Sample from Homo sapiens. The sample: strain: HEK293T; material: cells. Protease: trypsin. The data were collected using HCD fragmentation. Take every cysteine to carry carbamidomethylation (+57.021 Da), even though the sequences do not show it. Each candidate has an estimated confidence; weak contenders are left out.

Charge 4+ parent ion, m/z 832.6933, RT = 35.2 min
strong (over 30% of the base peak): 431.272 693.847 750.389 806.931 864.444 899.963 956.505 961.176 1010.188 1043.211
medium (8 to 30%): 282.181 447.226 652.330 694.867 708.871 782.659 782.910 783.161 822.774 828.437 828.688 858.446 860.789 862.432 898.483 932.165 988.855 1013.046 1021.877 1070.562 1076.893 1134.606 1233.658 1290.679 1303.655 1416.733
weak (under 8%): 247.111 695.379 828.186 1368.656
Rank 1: VTVM[Oxidation]STINPTKDLLADLIGCQRLPEDQRK [very strong, 99%]
Modified residues: oxidation on M4
Precursor mass error: +3.4 ppm
Share of listed intensity explained: 94%
Bond coverage: 18 of 28
Protein's organism: Homo sapiens
Observed mass: 3326.744 Da
Peak annotations: 247.11 -> VM[Oxidation] internal, 282.18 -> b3-H2O, 431.27 -> y3, 447.23 -> b4, 652.33 -> b12^2+, 693.85 -> y11^2+, 708.87 -> b13^2+, 750.39 -> y12^2+, 782.66 -> y27^4+, 782.91 -> y27^4+ isotope, 783.16 -> y27^4+ 2nd isotope, 806.93 -> y13^2+, 822.77 -> y21^3+, 828.19 -> precursor-H2O^4+, 828.44 -> precursor-NH3^4+, 828.69 -> precursor-NH3^4+ isotope, 858.45 -> b16^2+, 860.79 -> y22^3+, 862.43 -> b8, 864.44 -> y14^2+, 898.48 -> y23^3+, 899.96 -> y15^2+, 932.17 -> y24^3+, 956.51 -> y16^2+, 961.18 -> y25^3+, 1010.19 -> y26^3+, 1013.05 -> y17^2+, 1043.21 -> y27^3+, 1070.56 -> y18^2+, 1076.89 -> y28^3+, 1134.61 -> y19^2+, 1233.66 -> y21^2+, 1290.68 -> y22^2+, 1303.66 -> b12, 1416.73 -> b13